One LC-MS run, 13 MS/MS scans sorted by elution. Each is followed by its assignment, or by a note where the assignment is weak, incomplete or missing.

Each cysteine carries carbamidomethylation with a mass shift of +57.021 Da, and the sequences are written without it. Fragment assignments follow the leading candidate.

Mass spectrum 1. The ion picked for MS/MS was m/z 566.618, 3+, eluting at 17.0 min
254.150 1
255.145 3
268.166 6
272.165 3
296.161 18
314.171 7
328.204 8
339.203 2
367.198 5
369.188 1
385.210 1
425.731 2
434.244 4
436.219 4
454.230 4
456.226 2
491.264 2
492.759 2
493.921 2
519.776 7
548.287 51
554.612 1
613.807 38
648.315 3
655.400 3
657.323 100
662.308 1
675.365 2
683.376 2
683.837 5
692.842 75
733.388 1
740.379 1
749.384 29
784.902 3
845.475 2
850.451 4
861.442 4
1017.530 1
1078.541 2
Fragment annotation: 655.400 y(5); 328.204 y(5)^2+; 434.244 y(7)^2+; 491.264 y(8)^2+; 519.776 y(9)^2+; 548.287 y(10)^2+; 613.807 y(11)^2+; 657.323 y(12)^2+; 692.842 y(13)^2+; 749.384 y(14)^2+; 784.902 y(15)^2+; 314.171 b(3); 385.210 b(4); 255.145 y(2)-NH3; 369.188 y(3)-NH3; 850.451 y(7)-NH3; 425.731 y(7)-NH3^2+; 1078.541 y(10)-NH3; 683.837 y(13)-H2O^2+; 740.379 y(14)-H2O^2+; 296.161 b(3)-H2O; 367.198 b(4)-H2O; 454.230 b(5)-H2O
Likeliest peptide: EALASMGGNPDRINPR (confidence 99%)
Calculated monoisotopic mass: 1696.8315 Da
Protein: Aconitate hydratase (acnA, Q1DCK3)
Protein's organism: Myxococcus xanthus
Measured neutral mass: 1696.832 Da
Residues whose order the peaks leave open: P10-D11, R12-R16

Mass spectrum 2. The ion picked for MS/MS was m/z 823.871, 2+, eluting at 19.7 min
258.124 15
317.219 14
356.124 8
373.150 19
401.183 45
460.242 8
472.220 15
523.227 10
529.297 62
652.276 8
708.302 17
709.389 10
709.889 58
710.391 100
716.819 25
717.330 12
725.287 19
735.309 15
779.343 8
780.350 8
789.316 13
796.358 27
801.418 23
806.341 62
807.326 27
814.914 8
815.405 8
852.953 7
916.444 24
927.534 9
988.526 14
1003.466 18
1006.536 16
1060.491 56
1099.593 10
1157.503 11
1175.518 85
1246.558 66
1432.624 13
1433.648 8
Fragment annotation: 317.219 y(3); 529.297 y(5); 801.418 y(8); 916.444 y(9); 1003.466 y(10); 1060.491 y(11); 1175.518 y(12); 1246.558 y(13); 1432.624 y(14); 716.819 y(14)^2+; 401.183 b(3); 472.220 b(4); 1157.503 y(12)-H2O; 708.302 y(14)-NH3^2+; 258.124 int(WA); 373.150 int(WAD)
Likeliest peptide: DVWADGSDGSQPDGIK (confidence 99%)
Calculated monoisotopic mass: 1645.7220 Da
Protein: Uncharacterized protein (MXAN_1365, Q1DCK1)
Protein's organism: Myxococcus xanthus
Measured neutral mass: 1645.727 Da
Residues whose order the peaks leave open: D1-V2, G9-Q11, P12-D13, G14-K16

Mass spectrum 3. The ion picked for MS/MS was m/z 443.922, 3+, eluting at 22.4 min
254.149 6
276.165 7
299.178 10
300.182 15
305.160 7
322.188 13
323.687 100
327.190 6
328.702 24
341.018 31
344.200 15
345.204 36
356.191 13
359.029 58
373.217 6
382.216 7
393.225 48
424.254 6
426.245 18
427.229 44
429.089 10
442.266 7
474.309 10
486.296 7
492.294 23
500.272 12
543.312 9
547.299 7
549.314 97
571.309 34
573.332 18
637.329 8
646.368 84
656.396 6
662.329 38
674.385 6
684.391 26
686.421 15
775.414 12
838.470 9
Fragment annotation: 322.188 y(2); 393.225 y(3); 492.294 y(4); 549.314 y(5); 646.368 y(6); 323.687 y(6)^2+; 442.266 b(4); 571.309 b(5); 684.391 b(6); 838.470 b(8); 305.160 y(2)-NH3; 500.272 y(9)-H2O^2+; 424.254 b(4)-H2O; 543.312 a(5); 656.396 a(6); 254.149 int(PGV)
Likeliest peptide: LAKEELPGVAFR (confidence 99%)
Calculated monoisotopic mass: 1328.7452 Da
Protein: DUF1343 domain-containing protein (MXAN_4187, Q1D4R1)
Protein's organism: Myxococcus xanthus
Measured neutral mass: 1328.744 Da
Residues whose order the peaks leave open: L1-E4, F11-R12

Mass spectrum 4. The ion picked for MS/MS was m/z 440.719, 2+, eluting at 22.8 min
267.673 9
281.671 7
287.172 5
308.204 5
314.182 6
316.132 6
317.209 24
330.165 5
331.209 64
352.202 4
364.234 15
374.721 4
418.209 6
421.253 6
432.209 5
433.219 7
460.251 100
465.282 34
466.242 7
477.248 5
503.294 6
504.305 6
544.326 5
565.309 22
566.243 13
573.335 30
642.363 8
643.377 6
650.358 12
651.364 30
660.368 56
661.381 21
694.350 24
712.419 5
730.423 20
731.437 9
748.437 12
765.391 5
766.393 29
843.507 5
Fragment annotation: 466.242 y(4); 565.309 y(5); 694.350 y(6); 316.132 b(2); 432.209 p-NH3^2+
Likeliest peptide: WEVFSGR (confidence 90%)
Calculated monoisotopic mass: 879.4239 Da
Protein: Peptidyl-dipeptidase A (MXAN_3581, Q1D6F2)
Protein's organism: Myxococcus xanthus
Measured neutral mass: 879.423 Da
Residues whose order the peaks leave open: F4-R7
Looks chimeric with: LIHTPVSLEVGR/3 at m/z 440.93, with 331.209 y(3); 364.234 b(3); 460.251 y(4); 465.282 b(4); 573.335 y(5); 660.368 y(6); 748.437 b(7)

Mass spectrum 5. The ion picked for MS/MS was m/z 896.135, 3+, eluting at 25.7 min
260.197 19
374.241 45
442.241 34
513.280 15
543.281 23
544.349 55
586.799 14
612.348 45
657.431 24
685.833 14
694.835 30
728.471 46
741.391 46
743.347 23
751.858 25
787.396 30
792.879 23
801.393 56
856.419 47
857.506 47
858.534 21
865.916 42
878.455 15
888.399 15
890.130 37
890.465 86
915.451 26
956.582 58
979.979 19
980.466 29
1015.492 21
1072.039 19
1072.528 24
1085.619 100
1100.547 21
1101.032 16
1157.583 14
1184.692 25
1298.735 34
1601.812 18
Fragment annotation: 260.197 y(2); 374.241 y(3); 544.349 y(5); 657.431 y(6); 728.471 y(7); 857.506 y(8); 956.582 y(9); 1085.619 y(10); 1184.692 y(11); 1298.735 y(12); 787.396 y(22)^3+; 442.241 b(4); 513.280 b(5); 612.348 b(6); 741.391 b(7); 856.419 b(8); 543.281 b(10)^2+; 586.799 b(11)^2+; 694.835 b(13)^2+; 751.858 b(14)^2+; 801.393 b(15)^2+; 865.916 b(16)^2+; 915.451 b(17)^2+; 979.979 b(18)^2+; 1015.492 b(19)^2+; 1072.039 b(20)^2+; 1100.547 b(21)^2+; 685.833 b(13)-H2O^2+; 743.347 b(14)-NH3^2+; 792.879 b(15)-NH3^2+; 890.130 p-H2O^3+; 890.465 p-NH3^3+
Likeliest peptide: ARVDAVEDKTSSENVEVEALGINLK (confidence 99%)
Calculated monoisotopic mass: 2685.3821 Da
Measured neutral mass: 2685.383 Da
Residues whose order the peaks leave open: A1-V3, K9-T10, S12-E13, L24-K25

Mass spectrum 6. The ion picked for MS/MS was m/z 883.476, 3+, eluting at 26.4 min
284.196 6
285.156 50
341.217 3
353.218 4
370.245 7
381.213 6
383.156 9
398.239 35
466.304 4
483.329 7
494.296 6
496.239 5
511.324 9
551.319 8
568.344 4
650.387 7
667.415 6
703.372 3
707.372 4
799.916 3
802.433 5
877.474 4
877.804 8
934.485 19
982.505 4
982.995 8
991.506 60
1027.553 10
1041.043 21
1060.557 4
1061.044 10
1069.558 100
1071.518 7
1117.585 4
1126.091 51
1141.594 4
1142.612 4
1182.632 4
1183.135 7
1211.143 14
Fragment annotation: 802.433 y(8); 707.372 y(14)^2+; 799.916 y(16)^2+; 934.485 y(19)^2+; 991.506 y(20)^2+; 1041.043 y(21)^2+; 1069.558 y(22)^2+; 1126.091 y(23)^2+; 1182.632 y(24)^2+; 1211.143 y(25)^2+; 285.156 b(3); 398.239 b(4); 511.324 b(5); 568.344 b(6); 667.415 b(7); 982.505 y(20)-H2O^2+; 982.995 y(20)-NH3^2+; 1061.044 y(22)-NH3^2+; 1117.585 y(23)-NH3^2+; 381.213 b(4)-NH3; 494.296 b(5)-NH3; 551.319 b(6)-NH3; 650.387 b(7)-NH3; 370.245 a(4); 483.329 a(5); 877.474 p-H2O^3+; 877.804 p-NH3^3+; 284.196 int(LGL); 341.217 int(GLLG); 1183.135 y(24)^2+ iso1
Likeliest peptide: NLGLLGVNTPAGQAAERPSASASTLPR (confidence 90%)
Calculated monoisotopic mass: 2647.4042 Da
Protein: General secretion pathway protein A (MXAN_5765, Q1D0C1)
Protein's organism: Myxococcus xanthus
Measured neutral mass: 2647.406 Da
Residues whose order the peaks leave open: N1-L2, T9-A11, G12-Q13, A14-S19, A20-R27

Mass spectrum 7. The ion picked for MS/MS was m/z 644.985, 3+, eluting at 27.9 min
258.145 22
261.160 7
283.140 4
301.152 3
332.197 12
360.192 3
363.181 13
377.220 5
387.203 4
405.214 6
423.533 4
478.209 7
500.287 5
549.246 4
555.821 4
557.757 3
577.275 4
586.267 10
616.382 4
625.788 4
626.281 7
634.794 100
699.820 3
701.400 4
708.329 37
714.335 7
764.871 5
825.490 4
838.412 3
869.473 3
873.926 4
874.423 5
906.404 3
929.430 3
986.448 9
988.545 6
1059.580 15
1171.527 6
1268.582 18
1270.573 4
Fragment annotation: 363.181 y(3); 478.209 y(4); 577.275 y(5); 714.335 y(6); 929.430 y(8); 986.448 y(9); 557.757 y(10)^2+; 1171.527 y(11); 586.267 y(11)^2+; 1268.582 y(12); 634.794 y(12)^2+; 708.329 y(13)^2+; 764.871 y(14)^2+; 838.412 y(15)^2+; 873.926 y(16)^2+; 258.145 b(3); 405.214 b(4); 549.246 y(10)-NH3^2+; 625.788 y(12)-H2O^2+; 626.281 y(12)-NH3^2+; 699.820 y(13)-NH3^2+; 387.203 b(4)-H2O; 500.287 b(5)-H2O; 377.220 a(4); 261.160 int(FL); 283.140 int(PGQ); 332.197 int(AFL); 874.423 y(16)^2+ iso1
Likeliest peptide: SVAFLFPGQGSQHVDMGR (confidence 99%)
Calculated monoisotopic mass: 1931.9312 Da
Protein: Polyketide synthase type I (MXAN_3621, Q1D6B5)
Protein's organism: Myxococcus xanthus
Measured neutral mass: 1931.933 Da
Residues whose order the peaks leave open: S1-V2, S11-Q12, M16-R18

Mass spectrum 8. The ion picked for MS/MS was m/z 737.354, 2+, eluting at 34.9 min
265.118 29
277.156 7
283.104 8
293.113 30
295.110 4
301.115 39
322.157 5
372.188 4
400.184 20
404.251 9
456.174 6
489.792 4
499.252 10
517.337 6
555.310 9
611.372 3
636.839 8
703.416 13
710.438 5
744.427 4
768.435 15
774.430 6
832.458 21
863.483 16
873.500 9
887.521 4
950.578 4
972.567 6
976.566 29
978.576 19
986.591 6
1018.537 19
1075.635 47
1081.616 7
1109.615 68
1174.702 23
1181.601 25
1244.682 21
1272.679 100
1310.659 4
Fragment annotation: 404.251 y(4); 517.337 y(5); 703.416 y(6); 832.458 y(7); 1018.537 y(8); 1181.601 y(9); 293.113 b(2); 456.174 b(3); 265.118 a(2)
Likeliest peptide: YEYWEWLGTVK (confidence 99%)
Calculated monoisotopic mass: 1472.6976 Da
Protein: succinate dehydrogenase (sdhA, Q1D6J1)
Protein's organism: Myxococcus xanthus
Measured neutral mass: 1472.693 Da
Residues whose order the peaks leave open: Y1-E2, G8-K11

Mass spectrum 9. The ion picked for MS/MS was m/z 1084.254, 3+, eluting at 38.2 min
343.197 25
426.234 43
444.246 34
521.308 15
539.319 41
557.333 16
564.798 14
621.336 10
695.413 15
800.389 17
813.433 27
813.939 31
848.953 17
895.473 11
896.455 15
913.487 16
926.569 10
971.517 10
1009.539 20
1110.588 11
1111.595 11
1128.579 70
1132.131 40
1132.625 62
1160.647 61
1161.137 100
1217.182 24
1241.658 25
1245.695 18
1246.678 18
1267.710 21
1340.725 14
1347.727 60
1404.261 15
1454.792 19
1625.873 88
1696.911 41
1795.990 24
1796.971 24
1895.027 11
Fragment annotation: 1128.579 y(9); 564.798 y(9)^2+; 1241.658 y(10); 621.336 y(10)^2+; 1340.725 y(11); 813.433 y(14)^2+; 1696.911 y(15); 848.953 y(15)^2+; 1795.990 y(16); 1895.027 y(17); 1132.131 y(21)^2+; 1160.647 y(22)^2+; 1217.182 y(23)^2+; 1267.710 y(24)^2+; 1347.727 y(25)^2+; 1404.261 y(26)^2+; 1454.792 y(27)^2+; 343.197 b(3); 444.246 b(4); 557.333 b(5); 1625.873 b(16); 1110.588 y(9)-H2O; 426.234 b(4)-H2O; 539.319 b(5)-H2O; 800.389 b(7)-H2O; 913.487 b(8)-H2O; 813.939 y(14)^2+ iso1; 1111.595 y(9)-H2O iso1; 1132.625 y(21)^2+ iso1
Likeliest peptide: TLQTICTLGPGTLVVAPTSVLPNWEAEVKR (confidence 90%)
Calculated monoisotopic mass: 3249.7431 Da
Protein: SNF2/helicase domain protein (MXAN_2258, Q1DA44)
Protein's organism: Myxococcus xanthus
Measured neutral mass: 3249.740 Da
Residues whose order the peaks leave open: T1-Q3, P10-L13, P17-S19, P22-R30

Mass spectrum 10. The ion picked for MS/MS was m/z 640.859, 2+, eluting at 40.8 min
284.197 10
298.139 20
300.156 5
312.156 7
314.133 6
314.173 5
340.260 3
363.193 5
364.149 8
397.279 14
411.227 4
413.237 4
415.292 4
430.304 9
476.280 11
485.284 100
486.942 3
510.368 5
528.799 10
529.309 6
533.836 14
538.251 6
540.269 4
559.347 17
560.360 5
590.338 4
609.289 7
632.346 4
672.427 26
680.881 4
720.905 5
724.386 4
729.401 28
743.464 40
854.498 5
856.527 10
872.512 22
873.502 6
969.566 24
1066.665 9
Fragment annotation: 430.304 y(4); 559.347 y(5); 672.427 y(6); 743.464 y(7); 872.512 y(8); 969.566 y(9); 485.284 y(9)^2+; 528.799 y(10)^2+; 312.156 b(3); 538.251 b(5); 609.289 b(6); 854.498 y(8)-H2O; 476.280 y(9)-H2O^2+; 632.346 p-NH3^2+; 284.197 int(ALV); 298.139 int(PEA); 314.133 int(SPE); 314.173 int(EAL); 411.227 int(PEAL); 413.237 int(EALV); 540.269 int(PEALE)
Likeliest peptide: (pyro)-QLSPEALEALVK (confidence 99%)
Calculated monoisotopic mass: 1279.7024 Da
Protein: Hydrolase, alpha/beta fold family (MXAN_0158, Q1DFY2)
Protein's organism: Myxococcus xanthus
Measured neutral mass: 1279.703 Da
Residues whose order the peaks leave open: Q1-L2, A9-K12

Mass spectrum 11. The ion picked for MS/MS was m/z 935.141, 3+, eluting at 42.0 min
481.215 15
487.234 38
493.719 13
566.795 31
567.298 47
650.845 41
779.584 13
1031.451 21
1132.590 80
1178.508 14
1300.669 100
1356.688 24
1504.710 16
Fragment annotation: 1132.590 y(11); 566.795 y(11)^2+; 1300.669 y(13); 650.845 y(13)^2+; 1356.688 b(13)
Likeliest peptide: ILVPDASMLGTEEFPAPASMVWAGVSK (confidence 60%)
Measured neutral mass: 2802.401 Da

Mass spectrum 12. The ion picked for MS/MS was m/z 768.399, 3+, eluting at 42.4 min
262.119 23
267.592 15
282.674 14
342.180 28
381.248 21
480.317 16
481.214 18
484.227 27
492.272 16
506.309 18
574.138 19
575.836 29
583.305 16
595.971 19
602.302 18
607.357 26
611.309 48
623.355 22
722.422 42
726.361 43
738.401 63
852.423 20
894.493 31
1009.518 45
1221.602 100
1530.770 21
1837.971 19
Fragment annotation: 506.309 y(4); 607.357 y(5); 738.401 y(6); 894.493 y(8); 1009.518 y(9); 1221.602 y(11); 611.309 y(11)^2+; 342.180 b(3); 623.355 b(6); 722.422 b(7); 602.302 y(11)-H2O^2+; 262.119 int(FN)
Likeliest peptide: VNQPALVVFNPDDGVMTALFR (confidence 90%)
Calculated monoisotopic mass: 2302.1780 Da
Protein: Tetratricopeptide repeat protein (MXAN_2979, Q1D835)
Protein's organism: Myxococcus xanthus
Measured neutral mass: 2302.175 Da
Residues whose order the peaks leave open: V1-Q3, P4-L6, V8-N10, P11-D12, G14-V15, A18-R21

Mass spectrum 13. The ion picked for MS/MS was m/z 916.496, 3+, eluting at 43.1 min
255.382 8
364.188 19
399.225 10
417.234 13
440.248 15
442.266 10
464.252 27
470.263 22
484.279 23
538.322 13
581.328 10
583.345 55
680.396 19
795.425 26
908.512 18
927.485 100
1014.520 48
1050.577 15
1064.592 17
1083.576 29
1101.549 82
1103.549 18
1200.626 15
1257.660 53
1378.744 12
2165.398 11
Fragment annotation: 927.485 y(8); 464.252 y(8)^2+; 1014.520 y(9); 1101.549 y(10); 1200.626 y(11); 1257.660 y(12); 470.263 b(5); 583.345 b(6); 680.396 b(7); 1050.577 b(11); 442.266 a(5); 399.225 int(LDVA); 581.328 int(PVDGVL)
Likeliest peptide: VAADLLPVDGVLVDLGVSSPQLDVAER (confidence 90%)
Calculated monoisotopic mass: 2746.4753 Da
Protein: Ribosomal RNA small subunit methyltransferase H (rsmH, Q1D0S2)
Protein's organism: Myxococcus xanthus
Measured neutral mass: 2746.466 Da
Residues whose order the peaks leave open: V1-L5, V8-V11, L12-L15, P20-R27

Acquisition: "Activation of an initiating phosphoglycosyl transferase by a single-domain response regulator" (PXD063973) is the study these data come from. Taxonomy: Myxococcus xanthus DK 1622. Conditions of this sample: strain: DK1622 background; material: cells. Digest: trypsin. Data were collected with HCD fragmentation on Orbitrap Exploris 480.